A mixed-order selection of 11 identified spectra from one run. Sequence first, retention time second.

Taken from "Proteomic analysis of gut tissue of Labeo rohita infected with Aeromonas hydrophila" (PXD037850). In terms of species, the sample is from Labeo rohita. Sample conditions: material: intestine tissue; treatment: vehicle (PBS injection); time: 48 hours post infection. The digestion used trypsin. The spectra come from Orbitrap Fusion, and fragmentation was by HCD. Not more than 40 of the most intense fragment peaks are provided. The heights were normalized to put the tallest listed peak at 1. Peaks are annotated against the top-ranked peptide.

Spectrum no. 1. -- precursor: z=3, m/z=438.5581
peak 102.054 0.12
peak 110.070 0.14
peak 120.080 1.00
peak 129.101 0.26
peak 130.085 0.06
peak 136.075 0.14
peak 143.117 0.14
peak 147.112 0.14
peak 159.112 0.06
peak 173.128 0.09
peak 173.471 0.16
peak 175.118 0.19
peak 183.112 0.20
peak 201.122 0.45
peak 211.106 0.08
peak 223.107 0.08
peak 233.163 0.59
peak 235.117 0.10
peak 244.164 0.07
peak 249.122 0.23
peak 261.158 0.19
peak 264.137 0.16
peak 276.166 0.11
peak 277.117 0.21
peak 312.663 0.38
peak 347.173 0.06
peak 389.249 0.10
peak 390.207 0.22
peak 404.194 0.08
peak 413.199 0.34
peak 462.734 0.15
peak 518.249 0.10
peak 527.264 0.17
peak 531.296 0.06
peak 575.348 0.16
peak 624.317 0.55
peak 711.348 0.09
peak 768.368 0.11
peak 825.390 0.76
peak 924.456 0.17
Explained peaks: 175.118 y1 +R, 276.166 y2 +T, 527.264 y4 +HN, 264.137 y4(2+), 624.317 y5 +P, 312.663 y5(2+), 711.348 y6 +S, 768.368 y7 +G, 825.390 y8 +G, 413.199 y8(2+), 261.158 b2 +LF, 924.456 b9, 462.734 b9(2+), 347.173 y6-H2O(2+), 404.194 y8-H2O(2+), 518.249 y10-H2O(2+), 233.163 a2, 235.117 int. PH, 249.122 int. FE-CO, 277.117 int. FE, 102.054 imm(E), 110.070 imm(H), 120.080 imm(F)
Best match: LFEVGGSPHNTR
Reliability: 99%
Not ruled out: none
Recorded at 34.1 min

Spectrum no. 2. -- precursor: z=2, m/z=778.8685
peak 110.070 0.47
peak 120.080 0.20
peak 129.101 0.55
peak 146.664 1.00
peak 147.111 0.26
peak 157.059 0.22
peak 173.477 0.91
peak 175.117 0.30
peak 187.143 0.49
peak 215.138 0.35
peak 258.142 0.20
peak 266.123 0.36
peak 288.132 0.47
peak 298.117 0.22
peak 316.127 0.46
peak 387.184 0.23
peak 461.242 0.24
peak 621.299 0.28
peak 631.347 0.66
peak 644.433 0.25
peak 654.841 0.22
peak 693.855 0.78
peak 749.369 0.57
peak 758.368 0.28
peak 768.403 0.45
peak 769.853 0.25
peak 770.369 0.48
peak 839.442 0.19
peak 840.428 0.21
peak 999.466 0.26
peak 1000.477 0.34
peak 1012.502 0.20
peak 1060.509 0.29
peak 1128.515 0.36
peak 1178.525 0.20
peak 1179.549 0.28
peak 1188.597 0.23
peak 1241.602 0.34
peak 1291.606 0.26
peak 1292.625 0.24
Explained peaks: 175.117 y1 +R, 461.242 y4 +GQT, 631.347 y6 +GI, 768.403 y7 +H, 839.442 y8 +A, 999.466 y9 +C[+57.0215], 1128.515 y10 +E, 1241.602 y11 +I, 621.299 y11(2+), 316.127 b2 +EW, 298.117 b2-H2O, 288.132 a2, 769.853 parent-H2O(2+), 266.123 int. AHG, 110.070 imm(H)
Best match: EWIEC[+57.0215]AHGIGQTR
Reliability: 99%
Not ruled out: none
Recorded at 46.5 min

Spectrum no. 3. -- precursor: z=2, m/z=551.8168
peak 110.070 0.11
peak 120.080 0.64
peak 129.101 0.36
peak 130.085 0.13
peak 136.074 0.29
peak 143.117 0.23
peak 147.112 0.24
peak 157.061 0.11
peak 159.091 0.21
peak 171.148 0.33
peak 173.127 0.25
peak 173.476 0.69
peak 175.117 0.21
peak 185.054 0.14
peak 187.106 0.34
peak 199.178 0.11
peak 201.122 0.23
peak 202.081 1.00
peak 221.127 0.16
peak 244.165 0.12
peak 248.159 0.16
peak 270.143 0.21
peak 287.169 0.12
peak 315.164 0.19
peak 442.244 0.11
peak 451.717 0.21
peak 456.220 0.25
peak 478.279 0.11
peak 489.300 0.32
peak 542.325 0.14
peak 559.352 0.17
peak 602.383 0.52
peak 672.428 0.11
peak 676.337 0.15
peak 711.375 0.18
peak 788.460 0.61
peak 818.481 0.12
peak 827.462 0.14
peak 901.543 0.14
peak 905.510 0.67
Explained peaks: 147.112 y1 +K, 248.159 y2 +T, 489.300 y5 +AAV, 602.383 y6 +L, 788.460 y7 +W, 901.543 y8 +I, 202.081 b2 +SN, 315.164 b3 +I, 129.101 y1-H2O, 130.085 y1-NH3, 185.054 b2-NH3, 287.169 a3, 442.244 int. WLAA, 159.091 imm(W)
Best match: SNIWLAAVTK
Reliability: 99%
Not ruled out: none
Recorded at 68.2 min

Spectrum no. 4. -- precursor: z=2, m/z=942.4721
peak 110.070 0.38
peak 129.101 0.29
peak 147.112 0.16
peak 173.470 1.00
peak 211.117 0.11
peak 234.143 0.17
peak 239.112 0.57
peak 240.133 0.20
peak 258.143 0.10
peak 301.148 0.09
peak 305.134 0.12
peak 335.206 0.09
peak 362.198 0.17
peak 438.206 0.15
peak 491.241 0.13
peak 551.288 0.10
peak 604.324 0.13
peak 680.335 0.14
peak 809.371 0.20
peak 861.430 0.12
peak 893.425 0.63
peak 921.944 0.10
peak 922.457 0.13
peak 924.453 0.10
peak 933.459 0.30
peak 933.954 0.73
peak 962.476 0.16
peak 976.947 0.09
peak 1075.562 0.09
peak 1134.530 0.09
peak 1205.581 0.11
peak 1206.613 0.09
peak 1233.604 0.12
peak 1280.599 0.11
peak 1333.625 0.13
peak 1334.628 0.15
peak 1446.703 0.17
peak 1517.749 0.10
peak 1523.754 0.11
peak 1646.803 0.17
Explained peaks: 147.112 y1 +K, 234.143 y2 +S, 362.198 y3 +Q, 491.241 y4 +E, 604.324 y5 +L, 861.430 y7 +EQ, 962.476 y8 +T, 1075.562 y9 +L, 1333.625 y11 +EE, 1446.703 y12 +L, 1517.749 y13 +A, 239.112 b2 +HT, 438.206 b4 +QA, 551.288 b5 +L, 680.335 b6 +E, 809.371 b7 +E, 922.457 b8 +L, 1280.599 b11 +TEQ, 129.101 y1-H2O, 1134.530 b10-H2O, 211.117 a2, 933.459 parent-H2O(2+), 933.954 parent-NH3(2+), 301.148 int. TQA, 110.070 imm(H), 1334.628 y11 isotope
Best match: HTQALEELTEQLEQSK
Reliability: 99%
Not ruled out: none
Recorded at 66.8 min

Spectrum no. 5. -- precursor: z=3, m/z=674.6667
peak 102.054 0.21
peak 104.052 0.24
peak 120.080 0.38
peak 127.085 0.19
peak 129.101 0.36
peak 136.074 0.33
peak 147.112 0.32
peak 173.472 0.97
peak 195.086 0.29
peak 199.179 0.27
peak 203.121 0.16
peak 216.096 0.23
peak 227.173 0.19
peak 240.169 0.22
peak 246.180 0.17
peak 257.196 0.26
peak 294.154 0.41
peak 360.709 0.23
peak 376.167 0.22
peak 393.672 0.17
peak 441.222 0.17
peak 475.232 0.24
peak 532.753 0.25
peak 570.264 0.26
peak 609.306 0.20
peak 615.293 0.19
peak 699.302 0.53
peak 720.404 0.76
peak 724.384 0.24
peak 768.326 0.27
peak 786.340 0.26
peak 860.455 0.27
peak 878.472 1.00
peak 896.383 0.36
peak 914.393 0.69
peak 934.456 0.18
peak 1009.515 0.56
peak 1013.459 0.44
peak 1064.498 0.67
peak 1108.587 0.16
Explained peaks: 147.112 y1 +K, 246.180 y2 +V, 720.404 y6, 360.709 y6(2+), 878.472 y8 +GT, 1009.515 y9 +M, 1108.587 y10 +V, 195.086 b2 +GH, 294.154 b3 +V, 441.222 b4 +F, 570.264 b5 +E, 699.302 b6 +E, 786.340 b7 +S, 393.672 b7(2+), 914.393 b8 +Q, 1013.459 b9 +V, 129.101 y1-H2O, 860.455 y8-H2O, 768.326 b7-H2O, 896.383 b8-H2O, 216.096 int. SQ, 376.167 int. PMF, 475.232 int. PMFV, 102.054 imm(E), 104.052 imm(M), 120.080 imm(F)
Best match: GHVFEESQVMGTPMFVVK
Reliability: 99%
Not ruled out: none
Recorded at 72.1 min

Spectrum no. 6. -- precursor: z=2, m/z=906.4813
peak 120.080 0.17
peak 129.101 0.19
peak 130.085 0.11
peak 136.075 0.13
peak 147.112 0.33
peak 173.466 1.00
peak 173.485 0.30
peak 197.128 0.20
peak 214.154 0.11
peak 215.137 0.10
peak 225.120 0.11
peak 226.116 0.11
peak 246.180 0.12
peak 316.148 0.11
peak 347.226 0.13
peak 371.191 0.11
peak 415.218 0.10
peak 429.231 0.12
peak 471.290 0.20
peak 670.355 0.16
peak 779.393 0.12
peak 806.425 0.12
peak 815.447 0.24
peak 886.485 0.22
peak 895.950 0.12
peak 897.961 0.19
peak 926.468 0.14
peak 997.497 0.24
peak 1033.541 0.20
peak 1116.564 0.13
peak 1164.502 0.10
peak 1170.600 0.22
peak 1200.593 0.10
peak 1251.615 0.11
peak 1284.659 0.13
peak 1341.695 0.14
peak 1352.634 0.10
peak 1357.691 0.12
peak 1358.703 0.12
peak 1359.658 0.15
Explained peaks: 147.112 y1 +K, 246.180 y2 +V, 347.226 y3 +T, 815.447 y7, 886.485 y8 +A, 1033.541 y9 +F, 1170.600 y10 +H, 1284.659 y11 +N, 806.425 y14(2+) +LDV, 429.231 b4, 779.393 b7 +VNH, 926.468 b8 +F, 997.497 b9 +A, 1352.634 b12 +PEE, 129.101 y1-H2O, 130.085 y1-NH3, 897.961 parent-NH3(2+), 197.128 int. LT-H2O, 215.137 int. LT, 316.148 int. SLD, 415.218 int. SLDV, 120.080 imm(F)
Best match: ISLDVNHFAPEELTVK
Reliability: 99%
Not ruled out: none
Recorded at 73.1 min

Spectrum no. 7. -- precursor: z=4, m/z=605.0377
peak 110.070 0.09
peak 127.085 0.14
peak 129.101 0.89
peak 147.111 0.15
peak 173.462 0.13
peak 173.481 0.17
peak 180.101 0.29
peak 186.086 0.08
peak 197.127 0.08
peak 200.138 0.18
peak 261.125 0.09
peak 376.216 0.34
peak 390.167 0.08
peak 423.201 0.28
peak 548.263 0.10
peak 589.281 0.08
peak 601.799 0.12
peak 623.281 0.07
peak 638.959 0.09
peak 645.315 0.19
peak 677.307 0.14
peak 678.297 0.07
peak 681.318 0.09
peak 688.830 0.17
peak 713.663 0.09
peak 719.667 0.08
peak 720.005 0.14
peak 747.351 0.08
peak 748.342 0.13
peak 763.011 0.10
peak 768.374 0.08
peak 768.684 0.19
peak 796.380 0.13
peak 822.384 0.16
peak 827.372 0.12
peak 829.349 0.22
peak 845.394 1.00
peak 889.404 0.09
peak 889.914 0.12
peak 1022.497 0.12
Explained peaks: 147.111 y1 +K, 376.216 y4 +TGA, 548.263 y6 +GD, 677.307 y7 +E, 748.342 y8 +A, 845.394 y9 +P, 423.201 y9(2+), 601.799 y13(2+), 645.315 y14(2+) +S, 688.830 y15(2+) +S, 796.380 y18(2+) +GGT, 889.404 y20(2+) +GE, 638.959 y21(3+) +H, 719.667 y23(3+) +EL, 768.684 y24(3+) +M[+15.9949], 261.125 b2 +LM[+15.9949], 390.167 b3 +E, 129.101 y1-H2O, 200.138 y2-H2O, 180.101 y4-NH3(2+), 197.127 b2-CH4SO, 678.297 b14-H2O(2+), 110.070 imm(H), 720.005 y23(3+) isotope
Best match: LM[+15.9949]ELHGEGGTSSGTAKPAEGDTGAK
Reliability: 99%
Not ruled out: none
Recorded at 26.3 min

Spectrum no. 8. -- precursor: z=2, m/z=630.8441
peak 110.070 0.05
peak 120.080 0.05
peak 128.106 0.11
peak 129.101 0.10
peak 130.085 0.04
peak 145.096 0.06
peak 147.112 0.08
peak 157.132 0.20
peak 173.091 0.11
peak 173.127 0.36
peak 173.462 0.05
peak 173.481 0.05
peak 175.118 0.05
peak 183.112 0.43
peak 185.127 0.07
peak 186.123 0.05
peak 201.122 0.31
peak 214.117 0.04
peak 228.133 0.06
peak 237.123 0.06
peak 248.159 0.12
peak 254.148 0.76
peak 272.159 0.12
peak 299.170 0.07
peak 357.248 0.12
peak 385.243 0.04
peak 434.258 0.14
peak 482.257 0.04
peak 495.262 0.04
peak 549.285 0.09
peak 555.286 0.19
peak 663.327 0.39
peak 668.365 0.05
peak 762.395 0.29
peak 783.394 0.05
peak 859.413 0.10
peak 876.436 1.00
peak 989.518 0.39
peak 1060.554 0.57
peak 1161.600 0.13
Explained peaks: 147.112 y1 +K, 248.159 y2 +T, 434.258 y4 +SV, 549.285 y5 +D, 663.327 y6 +N, 762.395 y7 +V, 876.436 y8 +N, 989.518 y9 +I, 495.262 y9(2+), 1060.554 y10 +A, 1161.600 y11 +T, 201.122 b2 +VT, 272.159 b3 +A, 385.243 b4 +I, 129.101 y1-H2O, 130.085 y1-NH3, 859.413 y8-NH3, 183.112 b2-H2O, 254.148 b3-H2O, 482.257 b5-NH3, 173.127 a2, 357.248 a4, 145.096 int. TA-CO, 157.132 int. AI-CO, 173.091 int. TA, 185.127 int. AI, 186.123 int. NV-CO, 214.117 int. NV, 228.133 int. IN, 299.170 int. AIN
Best match: VTAINVNDSVTK
Reliability: 99%
Not ruled out: none
Recorded at 42.1 min

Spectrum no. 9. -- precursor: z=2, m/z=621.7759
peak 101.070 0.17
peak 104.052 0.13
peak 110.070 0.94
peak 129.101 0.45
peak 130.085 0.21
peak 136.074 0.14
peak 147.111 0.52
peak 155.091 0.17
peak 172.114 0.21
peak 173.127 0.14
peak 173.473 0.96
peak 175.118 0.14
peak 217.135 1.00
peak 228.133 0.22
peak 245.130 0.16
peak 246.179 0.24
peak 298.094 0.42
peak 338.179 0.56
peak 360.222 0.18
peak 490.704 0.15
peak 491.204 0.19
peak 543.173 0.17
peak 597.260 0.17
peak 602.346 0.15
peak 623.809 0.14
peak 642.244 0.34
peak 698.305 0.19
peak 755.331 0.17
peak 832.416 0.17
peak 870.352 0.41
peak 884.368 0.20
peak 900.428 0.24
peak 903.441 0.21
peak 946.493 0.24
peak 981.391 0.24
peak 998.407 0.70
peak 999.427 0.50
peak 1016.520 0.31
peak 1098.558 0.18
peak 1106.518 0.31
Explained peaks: 175.118 y1 +R, 338.179 y2 +Y, 597.260 y5 +SGD, 698.305 y6 +T, 870.352 y8 +GD, 998.407 y9 +Q, 245.130 b2 +MI, 981.391 y9-NH3, 490.704 y9-H2O(2+), 217.135 a2, 101.070 imm(Q), 104.052 imm(M), 136.074 imm(Y), 491.204 y9-H2O(2+) isotope
Best match: MIQGDTSGDYR
Reliability: 99%
Not ruled out: none
Apparently also in the isolation window: HC[+57.0215]NMVLENVK/2 at m/z 622.30, with 147.111 y1, 246.179 y2, 298.094 b2, 360.222 y3, 543.173 b4, 602.346 y5, 642.244 b5, 755.331 b6, 884.368 b7, 946.493 y8, 1106.518 y9
Recorded at 33.1 min

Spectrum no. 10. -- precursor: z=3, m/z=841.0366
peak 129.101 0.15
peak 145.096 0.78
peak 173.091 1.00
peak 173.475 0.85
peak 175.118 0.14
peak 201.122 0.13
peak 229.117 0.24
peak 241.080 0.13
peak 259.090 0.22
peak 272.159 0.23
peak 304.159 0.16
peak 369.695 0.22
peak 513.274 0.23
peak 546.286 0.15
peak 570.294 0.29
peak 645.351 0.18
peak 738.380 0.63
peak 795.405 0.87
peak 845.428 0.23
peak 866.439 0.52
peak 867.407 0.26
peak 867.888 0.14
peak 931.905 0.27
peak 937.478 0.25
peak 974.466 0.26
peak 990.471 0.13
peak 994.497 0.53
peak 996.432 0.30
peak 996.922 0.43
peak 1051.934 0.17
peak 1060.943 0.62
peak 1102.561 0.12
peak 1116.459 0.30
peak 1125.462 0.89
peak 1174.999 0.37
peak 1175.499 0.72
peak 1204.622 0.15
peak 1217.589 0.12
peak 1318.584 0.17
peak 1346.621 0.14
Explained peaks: 175.118 y1 +R, 304.159 y2 +E, 546.286 y4 +IE, 645.351 y5 +V, 845.428 y7 +AE, 974.466 y8 +E, 1102.561 y9 +K, 1217.589 y10 +D, 1346.621 y11 +E, 931.905 y15(2+), 996.432 y16(2+) +E, 1060.943 y17(2+) +E, 1125.462 y18(2+) +E, 1174.999 y19(2+) +V, 173.091 b2 +TA, 272.159 b3 +V, 1051.934 y17-H2O(2+), 1116.459 y18-H2O(2+), 145.096 a2, 201.122 int. VE-CO, 229.117 int. VE, 241.080 int. EE-H2O, 259.090 int. EE, 1175.499 y19(2+) isotope
Best match: TAVEEEEEEEEDKEAEVIEER
Reliability: 99%
Not ruled out: none
Recorded at 57.9 min

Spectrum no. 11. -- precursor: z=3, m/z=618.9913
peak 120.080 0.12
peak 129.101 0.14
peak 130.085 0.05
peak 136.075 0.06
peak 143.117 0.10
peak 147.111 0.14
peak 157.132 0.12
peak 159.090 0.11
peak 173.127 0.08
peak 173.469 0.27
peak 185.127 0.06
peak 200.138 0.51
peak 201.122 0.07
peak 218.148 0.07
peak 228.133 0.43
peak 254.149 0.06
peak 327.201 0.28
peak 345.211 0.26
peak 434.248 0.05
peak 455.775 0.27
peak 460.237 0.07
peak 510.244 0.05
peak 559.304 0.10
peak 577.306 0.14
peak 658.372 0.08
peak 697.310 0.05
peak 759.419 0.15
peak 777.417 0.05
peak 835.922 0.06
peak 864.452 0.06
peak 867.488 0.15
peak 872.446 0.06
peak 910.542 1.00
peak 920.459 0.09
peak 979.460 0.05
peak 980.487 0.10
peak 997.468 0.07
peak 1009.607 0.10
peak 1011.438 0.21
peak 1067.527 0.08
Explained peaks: 147.111 y1 +K, 345.211 y3 +PT, 460.237 y4 +D, 559.304 y5 +V, 658.372 y6 +V, 759.419 y7 +T, 835.922 y15(2+), 185.127 b2 +LA, 997.468 b9, 129.101 y1-H2O, 130.085 y1-NH3, 327.201 y3-H2O, 979.460 b9-H2O, 157.132 a2, 510.244 int. WVSH, 159.090 imm(W)
Best match: LAWVSHDSTVTVVDPTK
Reliability: 99%
Not ruled out: none
Recorded at 59.6 min